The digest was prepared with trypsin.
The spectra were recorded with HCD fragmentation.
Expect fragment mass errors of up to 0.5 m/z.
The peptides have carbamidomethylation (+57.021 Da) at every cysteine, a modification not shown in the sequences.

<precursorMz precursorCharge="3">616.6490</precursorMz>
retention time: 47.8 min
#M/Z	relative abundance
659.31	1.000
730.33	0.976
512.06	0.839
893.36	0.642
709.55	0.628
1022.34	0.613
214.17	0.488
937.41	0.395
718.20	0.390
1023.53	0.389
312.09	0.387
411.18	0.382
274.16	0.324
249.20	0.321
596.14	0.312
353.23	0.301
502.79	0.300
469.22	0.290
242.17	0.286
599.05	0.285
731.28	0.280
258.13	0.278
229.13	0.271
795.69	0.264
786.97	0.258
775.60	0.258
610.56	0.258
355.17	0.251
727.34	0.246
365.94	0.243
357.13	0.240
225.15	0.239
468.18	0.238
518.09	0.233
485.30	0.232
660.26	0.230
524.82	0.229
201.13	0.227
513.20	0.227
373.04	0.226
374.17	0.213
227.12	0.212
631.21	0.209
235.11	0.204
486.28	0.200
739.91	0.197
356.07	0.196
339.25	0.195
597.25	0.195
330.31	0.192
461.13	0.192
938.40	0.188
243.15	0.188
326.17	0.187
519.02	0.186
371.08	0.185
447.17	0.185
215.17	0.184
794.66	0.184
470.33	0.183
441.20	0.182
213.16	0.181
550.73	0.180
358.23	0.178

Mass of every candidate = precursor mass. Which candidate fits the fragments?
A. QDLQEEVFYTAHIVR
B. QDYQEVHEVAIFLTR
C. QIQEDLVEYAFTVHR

Final answer: C, QIQEDLVEYAFTVHR.

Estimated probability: 0.99
Labelled peaks: 659.31 [y5], 730.33 [y6], 512.06 [y8^2+ or y4], 893.36 [y7], 1022.34 [y8], 214.17 [a2], 937.41 [b8-H2O], 1023.53 [y8 isotope], 312.09 [y2], 411.18 [y3], 469.22 [b8-H2O^2+], 242.17 [b2], 731.28 [y6 isotope], 727.34 [b6], 660.26 [y5 isotope], 739.91 [y12^2+], 330.31 [y5^2+], 938.40 [b8-H2O isotope], 447.17 [y7^2+], 550.73 [b9-H2O^2+]